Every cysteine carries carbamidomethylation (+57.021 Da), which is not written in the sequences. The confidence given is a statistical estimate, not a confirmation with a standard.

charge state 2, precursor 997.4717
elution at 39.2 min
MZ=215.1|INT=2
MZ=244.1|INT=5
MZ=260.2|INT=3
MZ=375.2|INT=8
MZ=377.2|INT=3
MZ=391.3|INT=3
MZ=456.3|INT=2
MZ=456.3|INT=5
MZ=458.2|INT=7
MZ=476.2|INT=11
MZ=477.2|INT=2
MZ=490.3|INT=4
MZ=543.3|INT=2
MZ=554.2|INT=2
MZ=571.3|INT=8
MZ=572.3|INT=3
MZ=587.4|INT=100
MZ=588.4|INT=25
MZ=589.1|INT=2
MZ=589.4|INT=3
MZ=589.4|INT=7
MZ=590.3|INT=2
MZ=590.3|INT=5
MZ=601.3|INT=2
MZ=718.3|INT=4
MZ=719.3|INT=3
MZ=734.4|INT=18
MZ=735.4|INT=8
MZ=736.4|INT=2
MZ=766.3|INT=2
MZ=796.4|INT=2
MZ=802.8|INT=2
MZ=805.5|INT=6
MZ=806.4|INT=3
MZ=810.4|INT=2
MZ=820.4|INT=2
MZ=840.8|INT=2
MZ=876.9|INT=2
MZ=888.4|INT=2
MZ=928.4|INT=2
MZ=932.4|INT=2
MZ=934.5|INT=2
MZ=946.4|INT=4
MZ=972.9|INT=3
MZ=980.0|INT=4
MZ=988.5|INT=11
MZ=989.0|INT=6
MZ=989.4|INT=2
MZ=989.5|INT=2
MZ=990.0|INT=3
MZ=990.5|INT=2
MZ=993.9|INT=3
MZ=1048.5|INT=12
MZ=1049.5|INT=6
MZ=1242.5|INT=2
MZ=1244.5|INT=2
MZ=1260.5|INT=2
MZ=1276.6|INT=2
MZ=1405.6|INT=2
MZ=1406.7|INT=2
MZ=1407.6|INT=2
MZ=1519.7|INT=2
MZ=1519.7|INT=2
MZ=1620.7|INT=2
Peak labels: 260.2 y2 +KL; 490.3 y4 +ET; 587.4 y5 +P; 734.4 y6 +F; 934.5 y8 +EA; 1048.5 y9 +N; 244.1 b2 +DQ; 375.2 b3 +M; 476.2 b4 +T; 718.3 b6 +IE; 946.4 b8 +DL; 1407.6 b12; 458.2 b4-H2O; 571.3 b5-H2O; 928.4 b8-H2O; 988.5 precursor-H2O 2+; 477.2 b4 13C; 588.4 y5 13C; 735.4 y6 13C; 1049.5 y9 13C
First choice: DQMTIEDLNEAFPETKL
Probability: 0.99
Competing matches: nothing close
Mods: none; Bond coverage: 10 of 16; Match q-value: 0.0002; Order not fixed by the main ion series: D1-Q2, I5-E6, D7-L8, E10-A11, E14-T15, K16-L17

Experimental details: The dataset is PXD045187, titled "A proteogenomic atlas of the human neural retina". The sample comes from Homo sapiens. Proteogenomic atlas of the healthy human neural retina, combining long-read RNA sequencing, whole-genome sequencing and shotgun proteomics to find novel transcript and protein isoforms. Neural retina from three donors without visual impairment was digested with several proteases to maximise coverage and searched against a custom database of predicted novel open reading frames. Experimental condition: material: neural retina; clinical group: healthy (no visual impairment). Proteins were digested with chymotrypsin. For these measurements the instrument was timsTOF Pro 2. Fragments were measured at unit resolution, so match them within 0.5 m/z.